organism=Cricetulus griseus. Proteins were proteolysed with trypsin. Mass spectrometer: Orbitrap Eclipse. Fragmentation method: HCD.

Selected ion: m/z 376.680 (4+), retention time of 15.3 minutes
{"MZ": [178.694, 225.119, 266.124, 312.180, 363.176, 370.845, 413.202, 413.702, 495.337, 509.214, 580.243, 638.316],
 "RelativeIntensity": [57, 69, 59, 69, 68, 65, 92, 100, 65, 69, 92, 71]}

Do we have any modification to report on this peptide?
Negative.

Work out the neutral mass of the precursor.
First m/z − 1.00728, then × 4: 1502.691 Da.

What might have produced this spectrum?
HQDQAVTSSTHHR (confidence 99%)

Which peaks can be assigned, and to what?
312.180 -> y2, 225.119 -> y3++, 413.202 -> y7++, 266.124 -> b2, 509.214 -> b4, 580.243 -> b5

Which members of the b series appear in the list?
b2, b4 and b5.

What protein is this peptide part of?
Centrosomal protein of 170 kDa (Cep170, A0A9J7G2T9), residues 416 to 428 (not unique: other genes encoding it, 1).

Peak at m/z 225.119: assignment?
The m/z 225.119 peak is y3++, meaning the last 3 residues (HHR), charge 2+.